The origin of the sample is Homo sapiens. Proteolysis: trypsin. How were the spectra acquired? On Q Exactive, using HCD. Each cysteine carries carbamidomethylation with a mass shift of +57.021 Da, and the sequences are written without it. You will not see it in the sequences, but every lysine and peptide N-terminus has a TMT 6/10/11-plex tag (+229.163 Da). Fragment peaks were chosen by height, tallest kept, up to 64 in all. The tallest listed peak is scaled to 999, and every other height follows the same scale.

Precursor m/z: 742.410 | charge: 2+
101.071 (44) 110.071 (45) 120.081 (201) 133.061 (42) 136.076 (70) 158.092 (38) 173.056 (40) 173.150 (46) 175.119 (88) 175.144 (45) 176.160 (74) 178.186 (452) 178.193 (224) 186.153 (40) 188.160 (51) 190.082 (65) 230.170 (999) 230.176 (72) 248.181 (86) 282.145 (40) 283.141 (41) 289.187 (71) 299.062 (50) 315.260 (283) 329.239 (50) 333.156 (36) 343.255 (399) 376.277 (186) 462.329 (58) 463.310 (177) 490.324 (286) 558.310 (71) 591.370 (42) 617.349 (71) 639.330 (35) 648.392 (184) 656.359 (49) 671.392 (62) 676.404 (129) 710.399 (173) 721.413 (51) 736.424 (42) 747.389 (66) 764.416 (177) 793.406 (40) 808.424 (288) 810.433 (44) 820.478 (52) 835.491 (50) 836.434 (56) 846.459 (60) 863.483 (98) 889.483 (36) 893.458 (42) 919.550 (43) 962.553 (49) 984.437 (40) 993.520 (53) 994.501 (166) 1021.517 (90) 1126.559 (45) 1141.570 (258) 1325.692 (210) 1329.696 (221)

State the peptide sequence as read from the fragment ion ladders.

Converting the precursor at m/z 742.410 (2+) to neutral mass gives 1482.805 Da.

y series read C-terminus first; origin at water plus a proton (19.018):
y1 376.277: +357.259 = K(+229.16)
y2 463.310: +87.033 = S
y3 591.370: +128.060 = Q
y4 648.392: +57.022 = G
y5 808.424: +160.032 = C(+57.02)
y6 994.501: +186.077 = W
y7 1141.570: +147.069 = F
Interval from the last y ion to the full peptide (MH+): 342.24 = L/I with the terminal +229.16

Take a proton (1.007) as the start and read the b series from the N-terminus:
b1 343.255: +342.248 = L/I with the terminal +229.16
b2 490.324: +147.069 = F
b3 676.404: +186.080 = W
b4 836.434: +160.030 = C(+57.02)
b5 893.458: +57.024 = G
b6 1021.517: +128.059 = Q
Step from the last b ion to MH+ less water: 444.29 = possibly K(+229.16) + S (order not shown)

The sequence assigned to this spectrum is IFWCGQSK, and its computed mass is 1482.806 Da. These steps cannot tell L from I.

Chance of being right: 99%
Peak assignments: {"101.07": "Imm-Q", "120.08": "Imm-F", "230.17": "whole tag", "315.26": "a1", "343.26": "b1", "376.28": "y1", "462.33": "a2", "463.31": "y2", "490.32": "b2", "591.37": "y3", "648.39": "y4", "676.40": "b3", "808.42": "y5", "836.43": "b4", "893.46": "b5", "993.52": "a6", "994.50": "y6", "1021.52": "b6", "1141.57": "y7"}